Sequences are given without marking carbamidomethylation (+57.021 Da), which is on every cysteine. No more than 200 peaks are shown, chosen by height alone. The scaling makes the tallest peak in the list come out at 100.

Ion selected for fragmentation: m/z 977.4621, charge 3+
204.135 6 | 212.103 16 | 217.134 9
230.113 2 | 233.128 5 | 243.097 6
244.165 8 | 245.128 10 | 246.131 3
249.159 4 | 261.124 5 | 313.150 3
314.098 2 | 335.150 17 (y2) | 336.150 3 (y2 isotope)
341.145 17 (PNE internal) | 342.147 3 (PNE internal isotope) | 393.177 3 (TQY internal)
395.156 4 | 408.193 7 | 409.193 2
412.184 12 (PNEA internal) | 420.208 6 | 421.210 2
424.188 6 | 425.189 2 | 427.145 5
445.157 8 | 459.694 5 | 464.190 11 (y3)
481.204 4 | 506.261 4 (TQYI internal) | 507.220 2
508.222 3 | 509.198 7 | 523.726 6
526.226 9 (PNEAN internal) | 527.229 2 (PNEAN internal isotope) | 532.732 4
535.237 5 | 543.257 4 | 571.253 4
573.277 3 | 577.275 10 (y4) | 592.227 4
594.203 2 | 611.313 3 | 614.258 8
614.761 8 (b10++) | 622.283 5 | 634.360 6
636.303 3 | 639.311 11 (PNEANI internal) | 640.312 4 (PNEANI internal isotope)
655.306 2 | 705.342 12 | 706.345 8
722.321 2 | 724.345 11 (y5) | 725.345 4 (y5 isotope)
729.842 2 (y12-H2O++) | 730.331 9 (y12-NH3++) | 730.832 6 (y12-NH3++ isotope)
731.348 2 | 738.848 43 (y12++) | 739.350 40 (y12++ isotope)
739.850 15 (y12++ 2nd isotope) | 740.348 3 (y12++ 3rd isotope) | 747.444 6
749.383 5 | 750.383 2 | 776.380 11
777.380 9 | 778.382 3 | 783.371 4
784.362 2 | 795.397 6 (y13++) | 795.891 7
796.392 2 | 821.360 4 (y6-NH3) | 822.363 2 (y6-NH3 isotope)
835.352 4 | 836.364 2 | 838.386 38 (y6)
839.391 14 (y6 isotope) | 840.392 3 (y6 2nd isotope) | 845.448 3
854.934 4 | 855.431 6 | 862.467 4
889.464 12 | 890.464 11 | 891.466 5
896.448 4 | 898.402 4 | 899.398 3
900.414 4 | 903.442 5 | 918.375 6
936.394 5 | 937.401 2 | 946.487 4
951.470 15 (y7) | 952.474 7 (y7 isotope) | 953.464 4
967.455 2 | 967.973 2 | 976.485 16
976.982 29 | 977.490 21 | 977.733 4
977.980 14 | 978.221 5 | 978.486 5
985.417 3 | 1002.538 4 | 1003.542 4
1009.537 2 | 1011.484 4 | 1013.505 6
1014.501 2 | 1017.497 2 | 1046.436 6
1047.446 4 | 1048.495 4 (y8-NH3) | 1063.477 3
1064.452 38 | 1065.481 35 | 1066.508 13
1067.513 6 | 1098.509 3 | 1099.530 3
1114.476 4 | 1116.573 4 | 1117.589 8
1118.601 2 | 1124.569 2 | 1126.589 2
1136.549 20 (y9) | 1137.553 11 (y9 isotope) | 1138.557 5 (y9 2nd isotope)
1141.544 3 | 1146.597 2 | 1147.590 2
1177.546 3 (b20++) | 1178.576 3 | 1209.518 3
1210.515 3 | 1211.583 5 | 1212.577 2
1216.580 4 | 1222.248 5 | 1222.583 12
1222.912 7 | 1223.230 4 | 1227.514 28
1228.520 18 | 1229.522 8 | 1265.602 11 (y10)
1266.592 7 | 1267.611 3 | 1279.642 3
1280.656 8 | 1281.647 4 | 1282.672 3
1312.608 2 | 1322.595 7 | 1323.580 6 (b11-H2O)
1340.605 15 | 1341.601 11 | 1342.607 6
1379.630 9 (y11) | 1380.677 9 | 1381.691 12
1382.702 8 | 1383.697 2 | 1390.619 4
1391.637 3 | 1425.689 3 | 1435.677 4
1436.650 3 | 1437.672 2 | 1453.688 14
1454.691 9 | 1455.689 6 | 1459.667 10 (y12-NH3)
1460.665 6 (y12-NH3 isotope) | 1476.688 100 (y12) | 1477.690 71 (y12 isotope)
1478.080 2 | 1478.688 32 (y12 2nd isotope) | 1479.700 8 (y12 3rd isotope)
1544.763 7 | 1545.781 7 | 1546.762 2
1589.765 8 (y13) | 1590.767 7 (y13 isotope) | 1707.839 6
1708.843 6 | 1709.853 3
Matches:
#1 (carb)-AESDFDKTQYIIPNEANINFLECR	toss-up, 60%
#2 AESDFDK(carb)TQYIIPNEANINFLECR	long shot, 25%
#3 none of these	long shot, 15%
Source protein: Dipeptidyl peptidase 3 (dpp3, A7RZW4)
Taxon: Nematostella vectensis

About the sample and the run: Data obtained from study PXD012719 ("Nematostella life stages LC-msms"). Species: Nematostella vectensis. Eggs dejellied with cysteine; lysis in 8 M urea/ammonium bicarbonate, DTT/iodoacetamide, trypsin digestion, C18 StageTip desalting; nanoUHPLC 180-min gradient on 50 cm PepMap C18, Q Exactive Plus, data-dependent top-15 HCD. Proteolysis was carried out with trypsin. Which fragmentation method? HCD.